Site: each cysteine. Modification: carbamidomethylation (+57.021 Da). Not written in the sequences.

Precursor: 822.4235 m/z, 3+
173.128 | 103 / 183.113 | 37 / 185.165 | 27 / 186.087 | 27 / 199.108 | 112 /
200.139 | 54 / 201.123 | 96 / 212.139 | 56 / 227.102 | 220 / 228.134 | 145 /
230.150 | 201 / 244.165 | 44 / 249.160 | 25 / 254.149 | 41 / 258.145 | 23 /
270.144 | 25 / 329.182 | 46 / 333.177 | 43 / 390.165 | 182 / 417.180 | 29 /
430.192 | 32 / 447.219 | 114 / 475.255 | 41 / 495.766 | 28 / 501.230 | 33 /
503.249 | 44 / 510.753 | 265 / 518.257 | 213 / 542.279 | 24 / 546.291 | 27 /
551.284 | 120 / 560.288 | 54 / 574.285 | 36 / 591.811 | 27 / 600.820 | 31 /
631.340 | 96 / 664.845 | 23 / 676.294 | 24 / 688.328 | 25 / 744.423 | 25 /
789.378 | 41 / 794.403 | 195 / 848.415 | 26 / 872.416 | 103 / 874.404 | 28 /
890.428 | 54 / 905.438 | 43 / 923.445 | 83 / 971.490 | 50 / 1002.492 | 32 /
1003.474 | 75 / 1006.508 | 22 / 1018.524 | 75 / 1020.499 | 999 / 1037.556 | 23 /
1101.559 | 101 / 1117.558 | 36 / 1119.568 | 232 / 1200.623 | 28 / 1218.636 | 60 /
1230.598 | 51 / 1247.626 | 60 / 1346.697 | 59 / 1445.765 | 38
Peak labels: 333.18 y3, 447.22 y4, 518.26 y5, 631.34 y6, 794.40 y7, 923.45 y8, 1020.50 y9, 510.75 y9(2+), 1247.63 y11, 230.15 b2, 848.42 b8, 905.44 b9, 1018.52 b10, 1119.57 b11, 560.29 b11(2+), 1218.64 b12, 1346.70 b13, 1445.77 b14, 258.15 y2-H2O, 430.19 y4-NH3, 501.23 y5-NH3, 1002.49 y9-H2O, 1003.47 y9-NH3, 1230.60 y11-NH3, 212.14 b2-H2O, 1101.56 b11-H2O, 551.28 b11-H2O(2+), 1200.62 b12-H2O, 600.82 b12-H2O(2+), 664.85 b13-H2O(2+), 173.13 TV-CO internal, 183.11 TV-H2O internal, 186.09 AN internal, 199.11 PE-CO internal, 200.14 VQ-CO internal, 201.12 TV internal, 227.10 PE internal, 228.13 VQ internal, 270.14 PAT internal, 329.18 TVQ internal, 390.17 PEY internal, 417.18 PATM[+15.9949] internal, 503.25 PEYI internal, 574.29 PEYIA internal, 688.33 PEYIAN internal
Proposed sequence: TKPATM[+15.9949]TTGLTVQVPEYIANGEK
Estimated probability: 0.99
Alternative assignments: -
Chemical formula: C107H177N27O37S | Precursor error: -1.3 ppm | Share of listed intensity explained: 87% | Cleavages seen: 14 of 22 | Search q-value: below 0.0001 | Source protein: Elongation factor P-like protein (VSAL_I1536, B6ELB8) | Location: 152-174 | Protein's organism: Aliivibrio salmonicida | Measured neutral mass: 2464.249 Da

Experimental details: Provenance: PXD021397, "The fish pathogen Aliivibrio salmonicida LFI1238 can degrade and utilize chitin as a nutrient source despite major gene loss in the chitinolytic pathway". Taxon: Aliivibrio salmonicida LFI1238. Sample details: strain: LFI1238; medium: minimal medium with 1% beta-chitin as sole carbon source; time: mid-exponential phase. Enzyme: trypsin. Precursors were fragmented using HCD; instrument: Q Exactive.